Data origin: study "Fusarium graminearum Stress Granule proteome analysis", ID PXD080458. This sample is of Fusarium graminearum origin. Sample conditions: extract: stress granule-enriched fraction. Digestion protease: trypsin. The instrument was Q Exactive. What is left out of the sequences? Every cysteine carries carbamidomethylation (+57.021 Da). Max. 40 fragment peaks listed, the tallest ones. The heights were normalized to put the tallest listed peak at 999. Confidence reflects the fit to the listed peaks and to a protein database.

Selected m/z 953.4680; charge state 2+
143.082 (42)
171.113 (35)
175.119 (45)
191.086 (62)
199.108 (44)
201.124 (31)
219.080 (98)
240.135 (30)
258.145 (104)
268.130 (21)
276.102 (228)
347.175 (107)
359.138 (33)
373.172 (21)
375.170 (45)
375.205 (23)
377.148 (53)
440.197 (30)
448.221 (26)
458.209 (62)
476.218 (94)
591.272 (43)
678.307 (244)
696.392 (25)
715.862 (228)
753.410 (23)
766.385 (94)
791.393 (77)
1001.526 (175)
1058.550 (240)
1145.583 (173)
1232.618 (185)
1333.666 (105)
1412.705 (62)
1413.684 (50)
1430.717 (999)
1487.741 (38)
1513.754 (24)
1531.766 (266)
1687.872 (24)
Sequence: SMGVTPTSSGPLISSEAER
Reliability: almost certain
Mods: none
Chemical formula: C78H132N22O31S
Calculated mass: 1904.9150 Da
Explained intensity: 93%
Cleavages seen: 13 of 18
Source protein: tRNA-splicing endonuclease subunit Sen34 (FUG_LOCUS72756, A0A4U9EH08)
Organism: Gibberella zeae
Observed mass: 1904.921 Da
Fragment ions:
* 1430.717 = y14
* 1531.766 = y15
* 678.307 = y6
* 1058.550 = y10
* 276.102 = b3
* 715.862 = y14++
* 1232.618 = y12
* 1001.526 = y9
* 1145.583 = y11
* 347.175 = a4
* 1333.666 = y13
* 258.145 = internal GVT
* 219.080 = b2
* 476.218 = b5
* 766.385 = y15++
* 791.393 = y7
* 458.209 = b5-H2O
* 191.086 = a2
* 1412.705 = y14-H2O
* 1413.684 = y14-NH3
* 175.119 = y1
* 375.170 = b4
* 199.108 = internal TP
* 591.272 = y5
* 171.113 = internal TP-CO
* 201.124 = internal VT
* 240.135 = internal GVT-H2O
* 448.221 = a5
* 1513.754 = y15-H2O
* 373.172 = internal PTSS